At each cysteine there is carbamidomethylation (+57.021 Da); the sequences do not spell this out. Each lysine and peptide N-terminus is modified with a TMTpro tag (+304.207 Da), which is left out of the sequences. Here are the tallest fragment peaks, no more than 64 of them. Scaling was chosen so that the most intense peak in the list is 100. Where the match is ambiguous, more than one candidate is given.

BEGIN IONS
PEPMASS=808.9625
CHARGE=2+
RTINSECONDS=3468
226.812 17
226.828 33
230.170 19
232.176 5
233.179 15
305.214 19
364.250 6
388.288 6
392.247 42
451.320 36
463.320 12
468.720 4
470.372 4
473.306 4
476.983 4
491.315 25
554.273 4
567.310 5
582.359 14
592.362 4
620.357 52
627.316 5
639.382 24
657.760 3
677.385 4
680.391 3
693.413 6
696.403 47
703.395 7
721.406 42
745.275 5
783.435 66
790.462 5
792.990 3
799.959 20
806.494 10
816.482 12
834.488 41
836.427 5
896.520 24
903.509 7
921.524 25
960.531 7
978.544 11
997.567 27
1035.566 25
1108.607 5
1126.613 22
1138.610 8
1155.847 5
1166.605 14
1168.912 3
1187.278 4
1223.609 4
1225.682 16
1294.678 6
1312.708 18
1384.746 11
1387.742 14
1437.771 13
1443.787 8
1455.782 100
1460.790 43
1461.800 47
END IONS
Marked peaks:
ion	m/z
y1 +K	451.320
y2 +M	582.359
y3 +G	639.382
y4 +G	696.403
y5 +S	783.435
y6 +L	896.520
y7 +T	997.567
y8 +E	1126.613
y9 +V	1225.682
b1 +S	392.247
b2 +V	491.315
b3 +E	620.357
b4 +T	721.406
b5 +L	834.488
b6 +S	921.524
b7 +G	978.544
b8 +G	1035.566
b9 +M	1166.605
y8-H2O	1108.607
b2-H2O	473.306
b4-H2O	703.395
b5-H2O	816.482
b6-H2O	903.509
b7-H2O	960.531
a1	364.250
a2	463.320
a3	592.362
a4	693.413
a5	806.494
a9	1138.610
precursor-H2O^2	799.959
intact tag	305.214
Best match: SVETLSGGMK
P(correct): 99%
Chemical formula: C57[13C]14H123N13[15N]4O22S | Theoretical neutral mass: 1615.9100 Da | Precursor error: +0.3 ppm | Explained intensity: 62% | Protein match: Nod factor export ATP-binding protein I (nodI, Q6MRE9) | Protein positions: 134-143 | Protein's organism: Bdellovibrio bacteriovorus | Order not shown by the fragments: none

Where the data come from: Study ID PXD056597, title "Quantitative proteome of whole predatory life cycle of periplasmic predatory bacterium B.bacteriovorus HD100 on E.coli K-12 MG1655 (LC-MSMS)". Sample organism: Bdellovibrio bacteriovorus HD100. Proteolysis: trypsin. Acquisition instrument: Orbitrap Fusion Lumos.